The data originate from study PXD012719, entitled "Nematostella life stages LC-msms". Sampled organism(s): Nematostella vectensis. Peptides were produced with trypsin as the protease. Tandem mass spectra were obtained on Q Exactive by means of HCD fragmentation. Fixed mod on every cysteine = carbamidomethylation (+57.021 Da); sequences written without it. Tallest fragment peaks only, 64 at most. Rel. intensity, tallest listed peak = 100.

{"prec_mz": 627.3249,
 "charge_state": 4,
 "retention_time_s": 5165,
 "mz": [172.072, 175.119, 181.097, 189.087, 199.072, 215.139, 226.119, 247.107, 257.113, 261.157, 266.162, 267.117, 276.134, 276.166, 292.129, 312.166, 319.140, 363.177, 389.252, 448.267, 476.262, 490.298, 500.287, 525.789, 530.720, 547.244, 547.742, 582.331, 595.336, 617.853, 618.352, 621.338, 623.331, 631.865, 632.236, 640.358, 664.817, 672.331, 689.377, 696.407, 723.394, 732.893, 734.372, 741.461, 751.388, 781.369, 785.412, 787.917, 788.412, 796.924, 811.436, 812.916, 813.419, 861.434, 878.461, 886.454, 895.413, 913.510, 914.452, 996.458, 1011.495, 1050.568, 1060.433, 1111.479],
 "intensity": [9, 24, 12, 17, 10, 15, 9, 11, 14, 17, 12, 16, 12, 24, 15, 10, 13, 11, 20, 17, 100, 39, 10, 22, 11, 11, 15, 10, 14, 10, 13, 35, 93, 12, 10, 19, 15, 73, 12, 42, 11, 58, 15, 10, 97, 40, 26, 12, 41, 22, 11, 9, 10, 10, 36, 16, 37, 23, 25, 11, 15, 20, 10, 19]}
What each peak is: 261.157 (y2 +NK), 672.331 (y6), 785.412 (y7 +I), 913.510 (y8 +K), 1050.568 (y9 +H), 525.789 (y9²⁺), 582.331 (y10²⁺ +I), 631.865 (y11²⁺ +V), 689.377 (y12²⁺ +D), 732.893 (y13²⁺ +S), 796.924 (y14²⁺ +Q), 878.461 (y15²⁺ +Y), 363.177 (b2 +[+43.0058]-RY), 476.262 (b3 +I), 623.331 (b4 +F), 312.166 (b4²⁺), 751.388 (b5 +Q), 914.452 (b6 +Y), 861.434 (b13²⁺), 787.917 (y14-H2O²⁺), 788.412 (y14-NH3²⁺), 448.267 (a3), 595.336 (a4), 723.394 (a5), 886.454 (a6), 266.162 (int. HK), 276.134 (int. FQ), 292.129 (int. QY)
Proposed sequence: [+43.0058]-RYIFQYQSDVIHKIPNEANK
Chance of being right: 80%
Alternatives: -
Observed mass: 2505.270 Da